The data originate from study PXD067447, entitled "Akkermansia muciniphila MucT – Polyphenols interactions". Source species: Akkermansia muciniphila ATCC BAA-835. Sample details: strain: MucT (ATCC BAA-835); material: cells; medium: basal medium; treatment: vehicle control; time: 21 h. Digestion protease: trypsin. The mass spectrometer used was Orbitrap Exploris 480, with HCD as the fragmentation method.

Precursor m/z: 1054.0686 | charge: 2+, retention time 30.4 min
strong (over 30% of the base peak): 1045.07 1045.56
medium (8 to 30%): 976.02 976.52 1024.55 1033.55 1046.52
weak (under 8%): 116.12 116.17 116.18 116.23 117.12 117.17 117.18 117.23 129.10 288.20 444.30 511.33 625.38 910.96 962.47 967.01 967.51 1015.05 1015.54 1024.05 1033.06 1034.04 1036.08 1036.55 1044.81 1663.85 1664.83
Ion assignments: 288.20 (y2 +LR), 444.30 (y3 +R), 511.33 (b5), 625.38 (b6 +N), 1663.85 (b15), 967.01 (b17^2 +RL), 1045.07 (precursor-18^2), 1045.56 (precursor-17^2), 967.51 (b17^2 M+1)
Proposed peptide: ALAVRNPYQAMAVYDRLR
Probability correct: 90%
Calculated mass: 2106.1157 Da
Precursor mass error: +3.3 ppm
Bonds covered: 5 of 17
Organism: Akkermansia muciniphila
Residues whose order the peaks leave open: A1-R5, P7-D15